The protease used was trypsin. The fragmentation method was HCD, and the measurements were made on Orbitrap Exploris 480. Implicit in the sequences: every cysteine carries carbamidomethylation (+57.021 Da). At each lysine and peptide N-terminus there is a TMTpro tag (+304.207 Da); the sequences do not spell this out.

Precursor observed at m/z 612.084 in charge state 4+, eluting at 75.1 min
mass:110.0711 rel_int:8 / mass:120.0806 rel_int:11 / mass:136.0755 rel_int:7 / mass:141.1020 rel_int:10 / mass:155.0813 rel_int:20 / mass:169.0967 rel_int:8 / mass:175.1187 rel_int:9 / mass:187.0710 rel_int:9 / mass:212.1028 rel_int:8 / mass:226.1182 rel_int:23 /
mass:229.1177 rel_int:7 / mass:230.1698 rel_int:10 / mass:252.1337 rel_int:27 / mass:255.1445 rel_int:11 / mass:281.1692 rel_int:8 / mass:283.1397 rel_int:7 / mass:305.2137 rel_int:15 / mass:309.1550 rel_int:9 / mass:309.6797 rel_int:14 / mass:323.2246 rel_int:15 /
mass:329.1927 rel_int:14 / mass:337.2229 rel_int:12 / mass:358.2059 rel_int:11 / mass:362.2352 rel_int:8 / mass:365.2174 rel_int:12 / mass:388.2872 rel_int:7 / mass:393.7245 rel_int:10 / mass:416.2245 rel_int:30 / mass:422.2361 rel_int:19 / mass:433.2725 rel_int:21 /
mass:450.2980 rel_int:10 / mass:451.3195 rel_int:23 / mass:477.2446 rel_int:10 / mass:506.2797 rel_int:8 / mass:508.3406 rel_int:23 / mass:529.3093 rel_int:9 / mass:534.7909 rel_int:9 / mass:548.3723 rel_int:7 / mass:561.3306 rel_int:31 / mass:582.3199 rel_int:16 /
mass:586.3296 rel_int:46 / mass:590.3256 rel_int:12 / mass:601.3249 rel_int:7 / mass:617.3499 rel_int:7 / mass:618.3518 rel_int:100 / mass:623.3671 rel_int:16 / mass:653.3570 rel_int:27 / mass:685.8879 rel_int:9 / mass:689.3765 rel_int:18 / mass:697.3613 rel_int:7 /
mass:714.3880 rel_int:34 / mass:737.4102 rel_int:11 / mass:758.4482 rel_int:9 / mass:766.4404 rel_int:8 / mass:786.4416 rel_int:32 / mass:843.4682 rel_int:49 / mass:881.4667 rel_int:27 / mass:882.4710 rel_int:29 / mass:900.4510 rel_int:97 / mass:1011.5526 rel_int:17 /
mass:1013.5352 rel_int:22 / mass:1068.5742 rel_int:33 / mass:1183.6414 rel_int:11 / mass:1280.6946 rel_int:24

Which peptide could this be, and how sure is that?
GAQGPAGPAGPPGLIGEQGISGPR
Reliability: 0.99

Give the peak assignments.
[(618.3518, "b4"), (900.4510, "y9"), (843.4682, "b7"), (586.3296, "y6"), (714.3880, "y7"), (1068.5742, "b10"), (786.4416, "b6"), (561.3306, "b3"), (416.2245, "y4"), (252.1337, "int GPP"), (1280.6946, "y13"), (226.1182, "int GPA"), (1013.5352, "y10"), (433.2725, "b2"), (155.0813, "int GP"), (689.3765, "y14++"), (1011.5526, "b9"), (305.2137, "whole tag"), (329.1927, "y3"), (365.2174, "int PPGL"), (255.1445, "y2-NH3"), (1183.6414, "y12"), (141.1020, "int PA-CO"), (477.2446, "int PAGPPG"), (309.1550, "int GPPG"), (758.4482, "a6"), (187.0710, "int GE"), (529.3093, "y5"), (175.1187, "y1"), (362.2352, "b1"), (169.0967, "int PA"), (697.3613, "y7-NH3"), (283.1397, "int QGP"), (601.3249, "b4-NH3")]

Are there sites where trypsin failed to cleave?
No, none.

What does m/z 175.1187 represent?
The ion observed at m/z 175.1187 is y1. It represents the last residue (R), charge 1+.

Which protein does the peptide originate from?
Collagen alpha-3(VI) chain (COL6A3, P12111), residues 2228 to 2251.

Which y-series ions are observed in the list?
y1, y3, y4, y5, y6, y7, y9, y10, y12, y13 and y14.